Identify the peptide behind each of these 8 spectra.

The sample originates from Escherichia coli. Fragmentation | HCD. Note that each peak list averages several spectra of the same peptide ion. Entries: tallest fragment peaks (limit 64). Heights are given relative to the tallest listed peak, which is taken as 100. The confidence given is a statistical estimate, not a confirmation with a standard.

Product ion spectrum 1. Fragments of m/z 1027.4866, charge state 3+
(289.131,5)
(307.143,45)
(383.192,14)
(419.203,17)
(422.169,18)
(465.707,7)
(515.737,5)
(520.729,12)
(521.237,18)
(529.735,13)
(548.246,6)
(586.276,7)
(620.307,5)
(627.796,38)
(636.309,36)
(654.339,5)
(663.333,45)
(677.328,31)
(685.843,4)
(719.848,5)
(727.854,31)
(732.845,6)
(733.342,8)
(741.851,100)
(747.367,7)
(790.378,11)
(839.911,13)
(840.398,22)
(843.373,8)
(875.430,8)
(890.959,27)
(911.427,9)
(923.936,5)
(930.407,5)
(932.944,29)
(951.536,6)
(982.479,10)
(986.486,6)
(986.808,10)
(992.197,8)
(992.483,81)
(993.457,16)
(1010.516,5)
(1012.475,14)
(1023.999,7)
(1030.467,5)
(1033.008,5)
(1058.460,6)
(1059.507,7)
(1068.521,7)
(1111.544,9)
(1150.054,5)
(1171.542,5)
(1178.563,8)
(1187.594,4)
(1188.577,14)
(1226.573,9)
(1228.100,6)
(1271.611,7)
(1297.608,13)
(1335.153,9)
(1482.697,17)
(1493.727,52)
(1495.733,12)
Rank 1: RFDETGHSQIMVEPVADVTAYGVVDC(cam)KG
Est. probability: 90%
Assigned peaks:
(289.131,5) ?
(307.143,45) ?
(383.192,14) ?
(419.203,17) b3
(422.169,18) ?
(465.707,7) b8(2+)
(515.737,5) ?
(520.729,12) b9-18(2+)
(521.237,18) ?
(529.735,13) b9(2+)
(548.246,6) b4
(586.276,7) b10(2+)
(620.307,5) ?
(627.796,38) ?
(636.309,36) ?
(654.339,5) ?
(663.333,45) ?
(677.328,31) y6
(685.843,4) ?
(719.848,5) ?
(727.854,31) ?
(732.845,6) ?
(733.342,8) ?
(741.851,100) ?
(747.367,7) ?
(790.378,11) ?
(839.911,13) ?
(840.398,22) y16(2+)
(843.373,8) b7
(875.430,8) ?
(890.959,27) ?
(911.427,9) ?
(923.936,5) ?
(930.407,5) b8
(932.944,29) ?
(951.536,6) ?
(982.479,10) ?
(986.486,6) ?
(986.808,10) ?
(992.197,8) ?
(992.483,81) ?
(993.457,16) ?
(1010.516,5) ?
(1012.475,14) ?
(1023.999,7) ?
(1030.467,5) a9
(1033.008,5) ?
(1058.460,6) b9
(1059.507,7) ?
(1068.521,7) ?
(1111.544,9) ?
(1150.054,5) ?
(1171.542,5) b10
(1178.563,8) ?
(1187.594,4) ?
(1188.577,14) ?
(1226.573,9) ?
(1228.100,6) ?
(1271.611,7) ?
(1297.608,13) ?
(1335.153,9) ?
(1482.697,17) ?
(1493.727,52) ?
(1495.733,12) ?

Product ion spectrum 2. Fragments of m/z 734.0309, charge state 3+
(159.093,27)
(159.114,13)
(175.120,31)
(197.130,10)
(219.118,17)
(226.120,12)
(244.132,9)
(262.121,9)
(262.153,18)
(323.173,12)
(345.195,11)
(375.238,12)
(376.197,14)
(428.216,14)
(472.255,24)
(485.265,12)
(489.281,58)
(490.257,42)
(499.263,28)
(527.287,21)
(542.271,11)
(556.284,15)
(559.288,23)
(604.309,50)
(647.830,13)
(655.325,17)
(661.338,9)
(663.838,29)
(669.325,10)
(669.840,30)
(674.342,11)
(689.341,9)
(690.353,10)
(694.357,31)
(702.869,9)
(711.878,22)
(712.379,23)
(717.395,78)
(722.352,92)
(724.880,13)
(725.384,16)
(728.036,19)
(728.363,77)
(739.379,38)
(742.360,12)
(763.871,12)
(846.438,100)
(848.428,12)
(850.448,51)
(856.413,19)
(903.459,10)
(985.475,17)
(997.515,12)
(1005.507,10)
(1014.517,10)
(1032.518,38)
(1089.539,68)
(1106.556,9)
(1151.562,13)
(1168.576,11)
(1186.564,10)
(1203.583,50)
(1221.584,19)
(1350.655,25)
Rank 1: RSVESYKFNGWELDINSR
Est. probability: 99%
Assigned peaks:
(159.093,27) W immonium
(159.114,13) ?
(175.120,31) y1
(197.130,10) ?
(219.118,17) ?
(226.120,12) ?
(244.132,9) ?
(262.121,9) FN internal
(262.153,18) y2
(323.173,12) ?
(345.195,11) ?
(375.238,12) ?
(376.197,14) y3
(428.216,14) ?
(472.255,24) b4
(485.265,12) ?
(489.281,58) y4
(490.257,42) b8-18(2+)
(499.263,28) b8(2+)
(527.287,21) ?
(542.271,11) ?
(556.284,15) b9(2+)
(559.288,23) b5
(604.309,50) y5
(647.830,13) ?
(655.325,17) ?
(661.338,9) ?
(663.838,29) ?
(669.325,10) b11-17(2+)
(669.840,30) ?
(674.342,11) ?
(689.341,9) ?
(690.353,10) ?
(694.357,31) a6
(702.869,9) ?
(711.878,22) ?
(712.379,23) ?
(717.395,78) y6
(722.352,92) b6
(724.880,13) ?
(725.384,16) ?
(728.036,19) parent-18(3+)
(728.363,77) parent-17(3+)
(739.379,38) ?
(742.360,12) b12(2+)
(763.871,12) ?
(846.438,100) y7
(848.428,12) ?
(850.448,51) b7
(856.413,19) b14(2+)
(903.459,10) ?
(985.475,17) ?
(997.515,12) b8
(1005.507,10) ?
(1014.517,10) y8-18
(1032.518,38) y8
(1089.539,68) y9
(1106.556,9) ?
(1151.562,13) b10-17
(1168.576,11) b10
(1186.564,10) y10-17
(1203.583,50) y10
(1221.584,19) ?
(1350.655,25) y11

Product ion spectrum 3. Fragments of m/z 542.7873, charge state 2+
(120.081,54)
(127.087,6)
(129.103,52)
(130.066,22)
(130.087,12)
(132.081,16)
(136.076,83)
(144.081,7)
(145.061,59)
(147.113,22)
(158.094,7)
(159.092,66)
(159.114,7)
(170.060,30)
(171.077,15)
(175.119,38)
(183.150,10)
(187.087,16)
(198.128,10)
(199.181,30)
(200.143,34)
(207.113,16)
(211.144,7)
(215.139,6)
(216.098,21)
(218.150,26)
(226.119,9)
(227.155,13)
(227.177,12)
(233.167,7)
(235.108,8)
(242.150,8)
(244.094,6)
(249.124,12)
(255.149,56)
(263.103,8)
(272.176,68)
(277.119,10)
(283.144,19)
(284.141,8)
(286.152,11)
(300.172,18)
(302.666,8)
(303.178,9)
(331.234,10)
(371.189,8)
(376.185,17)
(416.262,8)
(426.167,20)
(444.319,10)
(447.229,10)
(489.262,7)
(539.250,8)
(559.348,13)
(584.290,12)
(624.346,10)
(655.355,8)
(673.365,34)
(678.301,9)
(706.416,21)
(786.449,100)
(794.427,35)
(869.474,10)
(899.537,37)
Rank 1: SGAYFDLIAK
Est. probability: 99%
Assigned peaks:
(120.081,54) F immonium
(127.087,6) ?
(129.103,52) y1-18
(130.066,22) ?
(130.087,12) y1-17
(132.081,16) ?
(136.076,83) Y immonium
(144.081,7) ?
(145.061,59) b2
(147.113,22) y1
(158.094,7) ?
(159.092,66) ?
(159.114,7) ?
(170.060,30) ?
(171.077,15) ?
(175.119,38) ?
(183.150,10) ?
(187.087,16) ?
(198.128,10) ?
(199.181,30) ?
(200.143,34) y2-18
(207.113,16) ?
(211.144,7) ?
(215.139,6) ?
(216.098,21) b3
(218.150,26) y2
(226.119,9) ?
(227.155,13) ?
(227.177,12) ?
(233.167,7) ?
(235.108,8) ?
(242.150,8) ?
(244.094,6) ?
(249.124,12) ?
(255.149,56) ?
(263.103,8) ?
(272.176,68) ?
(277.119,10) ?
(283.144,19) ?
(284.141,8) ?
(286.152,11) ?
(300.172,18) ?
(302.666,8) ?
(303.178,9) ?
(331.234,10) y3
(371.189,8) ?
(376.185,17) FDL internal
(416.262,8) ?
(426.167,20) YFD internal
(444.319,10) y4
(447.229,10) ?
(489.262,7) ?
(539.250,8) YFDL internal
(559.348,13) y5
(584.290,12) ?
(624.346,10) ?
(655.355,8) ?
(673.365,34) ?
(678.301,9) ?
(706.416,21) y6
(786.449,100) ?
(794.427,35) ?
(869.474,10) y7
(899.537,37) ?

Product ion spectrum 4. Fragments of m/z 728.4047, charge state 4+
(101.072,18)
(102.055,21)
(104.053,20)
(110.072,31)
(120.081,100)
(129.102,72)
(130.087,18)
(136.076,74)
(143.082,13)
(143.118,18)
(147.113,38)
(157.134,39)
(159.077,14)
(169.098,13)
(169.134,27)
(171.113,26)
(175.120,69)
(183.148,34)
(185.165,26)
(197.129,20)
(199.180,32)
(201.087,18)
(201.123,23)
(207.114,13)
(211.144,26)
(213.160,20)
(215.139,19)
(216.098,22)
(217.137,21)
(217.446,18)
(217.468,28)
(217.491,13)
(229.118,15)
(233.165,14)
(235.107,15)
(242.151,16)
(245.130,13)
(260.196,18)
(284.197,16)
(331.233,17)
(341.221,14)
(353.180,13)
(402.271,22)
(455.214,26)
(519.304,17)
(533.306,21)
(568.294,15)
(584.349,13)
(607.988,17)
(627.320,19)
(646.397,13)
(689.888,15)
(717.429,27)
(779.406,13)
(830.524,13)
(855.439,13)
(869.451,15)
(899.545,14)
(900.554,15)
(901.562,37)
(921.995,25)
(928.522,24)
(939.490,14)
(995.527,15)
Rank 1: RGEIKPGDVLIEATSGN(deam)TGIALAMIAALK
Est. probability: 90%
Assigned peaks:
(101.072,18) ?
(102.055,21) E immonium
(104.053,20) M immonium
(110.072,31) ?
(120.081,100) ?
(129.102,72) y1-18
(130.087,18) y1-17
(136.076,74) ?
(143.082,13) ?
(143.118,18) ?
(147.113,38) y1
(157.134,39) ?
(159.077,14) ?
(169.098,13) ?
(169.134,27) ?
(171.113,26) ?
(175.120,69) ?
(183.148,34) ?
(185.165,26) ?
(197.129,20) ?
(199.180,32) ?
(201.087,18) ?
(201.123,23) ?
(207.114,13) ?
(211.144,26) ?
(213.160,20) ?
(215.139,19) ?
(216.098,22) ?
(217.137,21) ?
(217.446,18) ?
(217.468,28) ?
(217.491,13) ?
(229.118,15) ?
(233.165,14) ?
(235.107,15) ?
(242.151,16) ?
(245.130,13) ?
(260.196,18) y2
(284.197,16) ?
(331.233,17) y3
(341.221,14) ?
(353.180,13) ?
(402.271,22) y4
(455.214,26) ?
(519.304,17) ?
(533.306,21) b10(2+)
(568.294,15) ?
(584.349,13) b5
(607.988,17) ?
(627.320,19) ?
(646.397,13) y6
(689.888,15) b13(2+)
(717.429,27) y7
(779.406,13) ?
(830.524,13) y8
(855.439,13) ?
(869.451,15) ?
(899.545,14) ?
(900.554,15) ?
(901.562,37) y9
(921.995,25) ?
(928.522,24) ?
(939.490,14) ?
(995.527,15) ?

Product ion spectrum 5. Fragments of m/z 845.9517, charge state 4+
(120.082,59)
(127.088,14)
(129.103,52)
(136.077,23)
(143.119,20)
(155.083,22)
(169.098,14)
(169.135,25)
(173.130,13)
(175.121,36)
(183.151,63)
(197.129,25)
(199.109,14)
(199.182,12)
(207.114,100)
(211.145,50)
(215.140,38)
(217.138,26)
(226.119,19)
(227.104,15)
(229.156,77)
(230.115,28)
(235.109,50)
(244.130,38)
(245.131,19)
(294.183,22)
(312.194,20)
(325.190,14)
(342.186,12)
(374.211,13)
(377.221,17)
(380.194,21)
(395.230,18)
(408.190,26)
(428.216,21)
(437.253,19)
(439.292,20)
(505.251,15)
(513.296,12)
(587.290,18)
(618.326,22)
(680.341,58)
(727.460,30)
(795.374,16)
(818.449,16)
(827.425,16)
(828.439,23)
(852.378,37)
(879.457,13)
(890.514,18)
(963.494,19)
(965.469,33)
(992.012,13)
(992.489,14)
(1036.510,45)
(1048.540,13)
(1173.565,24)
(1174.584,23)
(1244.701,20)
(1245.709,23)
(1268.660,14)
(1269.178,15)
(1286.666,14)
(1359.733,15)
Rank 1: SFLGATVGLPVKDLGPASLAAELHAIGN(deam)GADYVR
Est. probability: 90%
Assigned peaks:
(120.082,59) F immonium
(127.088,14) ?
(129.103,52) ?
(136.077,23) Y immonium
(143.119,20) ?
(155.083,22) ?
(169.098,14) ?
(169.135,25) ?
(173.130,13) ?
(175.121,36) y1
(183.151,63) ?
(197.129,25) ?
(199.109,14) ?
(199.182,12) ?
(207.114,100) a2
(211.145,50) ?
(215.140,38) ?
(217.138,26) ?
(226.119,19) GPA internal
(227.104,15) ?
(229.156,77) ?
(230.115,28) GAT internal
(235.109,50) b2
(244.130,38) ?
(245.131,19) ?
(294.183,22) ?
(312.194,20) ?
(325.190,14) ?
(342.186,12) ?
(374.211,13) ?
(377.221,17) ?
(380.194,21) ELH internal
(395.230,18) ?
(408.190,26) ?
(428.216,21) ?
(437.253,19) y3
(439.292,20) ?
(505.251,15) ?
(513.296,12) ?
(587.290,18) y11(2+)
(618.326,22) ?
(680.341,58) y6
(727.460,30) ?
(795.374,16) y7
(818.449,16) ?
(827.425,16) y16-17(2+)
(828.439,23) b9-18
(852.378,37) y8
(879.457,13) y17(2+)
(890.514,18) ?
(963.494,19) y19(2+)
(965.469,33) y9
(992.012,13) y20(2+)
(992.489,14) ?
(1036.510,45) y10
(1048.540,13) y21(2+)
(1173.565,24) y11
(1174.584,23) y11 13C
(1244.701,20) ?
(1245.709,23) ?
(1268.660,14) b13-17
(1269.178,15) ?
(1286.666,14) y12
(1359.733,15) ?

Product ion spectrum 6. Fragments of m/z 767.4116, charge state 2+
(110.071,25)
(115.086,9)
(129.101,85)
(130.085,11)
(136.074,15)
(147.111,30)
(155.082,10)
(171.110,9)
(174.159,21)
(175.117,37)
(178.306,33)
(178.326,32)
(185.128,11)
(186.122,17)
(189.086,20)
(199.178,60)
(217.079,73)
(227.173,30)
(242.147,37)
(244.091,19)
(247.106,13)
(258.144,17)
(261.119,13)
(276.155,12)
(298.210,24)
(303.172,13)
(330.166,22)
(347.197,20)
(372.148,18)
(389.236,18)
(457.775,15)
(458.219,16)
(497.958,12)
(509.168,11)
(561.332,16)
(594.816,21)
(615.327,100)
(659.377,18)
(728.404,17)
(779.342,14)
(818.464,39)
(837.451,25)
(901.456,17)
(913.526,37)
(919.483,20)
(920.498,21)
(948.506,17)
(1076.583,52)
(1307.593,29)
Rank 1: SELQYGKIPELEK
Est. probability: 99%
Assigned peaks:
(110.071,25) ?
(115.086,9) ?
(129.101,85) y1-18
(130.085,11) y1-17
(136.074,15) Y immonium
(147.111,30) y1
(155.082,10) ?
(171.110,9) ?
(174.159,21) ?
(175.117,37) ?
(178.306,33) ?
(178.326,32) ?
(185.128,11) ?
(186.122,17) ?
(189.086,20) a2
(199.178,60) ?
(217.079,73) b2
(227.173,30) ?
(242.147,37) ?
(244.091,19) ?
(247.106,13) ?
(258.144,17) y2-18
(261.119,13) ?
(276.155,12) y2
(298.210,24) ?
(303.172,13) ?
(330.166,22) b3
(347.197,20) ?
(372.148,18) ?
(389.236,18) y3
(457.775,15) ?
(458.219,16) b4
(497.958,12) ?
(509.168,11) ?
(561.332,16) ?
(594.816,21) ?
(615.327,100) y5
(659.377,18) y11(2+)
(728.404,17) y6
(779.342,14) ?
(818.464,39) ?
(837.451,25) ?
(901.456,17) b8-18
(913.526,37) y8
(919.483,20) b8
(920.498,21) b8 13C
(948.506,17) ?
(1076.583,52) y9
(1307.593,29) ?

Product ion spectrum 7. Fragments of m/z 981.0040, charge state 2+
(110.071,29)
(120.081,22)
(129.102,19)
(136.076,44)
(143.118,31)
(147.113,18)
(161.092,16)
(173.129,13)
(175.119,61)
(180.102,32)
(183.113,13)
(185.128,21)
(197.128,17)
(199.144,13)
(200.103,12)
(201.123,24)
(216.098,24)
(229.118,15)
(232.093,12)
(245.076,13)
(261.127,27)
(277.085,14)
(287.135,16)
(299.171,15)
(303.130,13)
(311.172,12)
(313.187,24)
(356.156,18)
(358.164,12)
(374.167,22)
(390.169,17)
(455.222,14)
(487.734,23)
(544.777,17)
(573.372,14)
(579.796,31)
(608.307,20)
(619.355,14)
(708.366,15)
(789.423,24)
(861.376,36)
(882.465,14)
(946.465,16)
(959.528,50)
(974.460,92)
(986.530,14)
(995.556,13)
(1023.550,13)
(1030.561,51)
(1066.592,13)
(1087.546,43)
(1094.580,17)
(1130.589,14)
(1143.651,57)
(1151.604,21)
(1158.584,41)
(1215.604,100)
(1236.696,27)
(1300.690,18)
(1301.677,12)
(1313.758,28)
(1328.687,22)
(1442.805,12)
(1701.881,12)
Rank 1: RLM(ox)EEEGILAGISSGAAVAA
Est. probability: 90%
Assigned peaks:
(110.071,29) ?
(120.081,22) ?
(129.102,19) ?
(136.076,44) ?
(143.118,31) ?
(147.113,18) ?
(161.092,16) y2
(173.129,13) ?
(175.119,61) ?
(180.102,32) ?
(183.113,13) ?
(185.128,21) ?
(197.128,17) ?
(199.144,13) ?
(200.103,12) GAA internal
(201.123,24) ?
(216.098,24) SGA internal
(229.118,15) ?
(232.093,12) SSG internal
(245.076,13) ?
(261.127,27) ?
(277.085,14) ?
(287.135,16) SGAA internal
(299.171,15) GAAV internal
(303.130,13) SSGA internal
(311.172,12) ?
(313.187,24) y4-18
(356.156,18) ?
(358.164,12) ?
(374.167,22) ?
(390.169,17) LM(ox)E internal
(455.222,14) ?
(487.734,23) ?
(544.777,17) ?
(573.372,14) ?
(579.796,31) b10(2+)
(608.307,20) b11(2+)
(619.355,14) ?
(708.366,15) b13(2+)
(789.423,24) ?
(861.376,36) b7
(882.465,14) ?
(946.465,16) a8
(959.528,50) ?
(974.460,92) b8
(986.530,14) ?
(995.556,13) ?
(1023.550,13) b9-64
(1030.561,51) ?
(1066.592,13) ?
(1087.546,43) b9
(1094.580,17) b10-64
(1130.589,14) a10
(1143.651,57) ?
(1151.604,21) b11-64
(1158.584,41) b10
(1215.604,100) b11
(1236.696,27) ?
(1300.690,18) a12
(1301.677,12) a12 13C
(1313.758,28) ?
(1328.687,22) b12
(1442.805,12) ?
(1701.881,12) ?

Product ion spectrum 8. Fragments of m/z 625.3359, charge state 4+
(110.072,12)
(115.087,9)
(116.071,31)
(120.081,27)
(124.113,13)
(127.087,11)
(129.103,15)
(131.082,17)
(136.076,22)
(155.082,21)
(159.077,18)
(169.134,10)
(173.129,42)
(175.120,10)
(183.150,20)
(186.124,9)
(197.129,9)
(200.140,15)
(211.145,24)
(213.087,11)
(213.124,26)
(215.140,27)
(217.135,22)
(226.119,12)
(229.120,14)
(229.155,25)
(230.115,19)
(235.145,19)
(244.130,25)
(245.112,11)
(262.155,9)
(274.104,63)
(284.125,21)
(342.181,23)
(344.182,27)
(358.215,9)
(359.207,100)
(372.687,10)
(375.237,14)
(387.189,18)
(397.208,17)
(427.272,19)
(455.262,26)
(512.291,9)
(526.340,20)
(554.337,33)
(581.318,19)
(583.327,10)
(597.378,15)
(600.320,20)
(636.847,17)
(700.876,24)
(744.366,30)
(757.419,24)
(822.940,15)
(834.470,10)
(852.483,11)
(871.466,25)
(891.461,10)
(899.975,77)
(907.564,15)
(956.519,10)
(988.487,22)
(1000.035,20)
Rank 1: SADLISIGPMLQGMRKPVNDLSR
Est. probability: 99%
Assigned peaks:
(110.072,12) ?
(115.087,9) ?
(116.071,31) ?
(120.081,27) ?
(124.113,13) ?
(127.087,11) ?
(129.103,15) ?
(131.082,17) a2
(136.076,22) ?
(155.082,21) ?
(159.077,18) b2
(169.134,10) ?
(173.129,42) ?
(175.120,10) y1
(183.150,20) ?
(186.124,9) ?
(197.129,9) ?
(200.140,15) ?
(211.145,24) ?
(213.087,11) ?
(213.124,26) ?
(215.140,27) ?
(217.135,22) ?
(226.119,12) ?
(229.120,14) ?
(229.155,25) ?
(230.115,19) ?
(235.145,19) ?
(244.130,25) ?
(245.112,11) ?
(262.155,9) y2
(274.104,63) b3
(284.125,21) ?
(342.181,23) PML internal
(344.182,27) ?
(358.215,9) ?
(359.207,100) ?
(372.687,10) ?
(375.237,14) y3
(387.189,18) b4
(397.208,17) ?
(427.272,19) ?
(455.262,26) ?
(512.291,9) ?
(526.340,20) ?
(554.337,33) ?
(581.318,19) y15(3+)
(583.327,10) ?
(597.378,15) ?
(600.320,20) y16(3+)
(636.847,17) y11(2+)
(700.876,24) y12(2+)
(744.366,30) ?
(757.419,24) ?
(822.940,15) y14(2+)
(834.470,10) ?
(852.483,11) ?
(871.466,25) y15(2+)
(891.461,10) y16-17(2+)
(899.975,77) y16(2+)
(907.564,15) ?
(956.519,10) y17(2+)
(988.487,22) ?
(1000.035,20) y18(2+)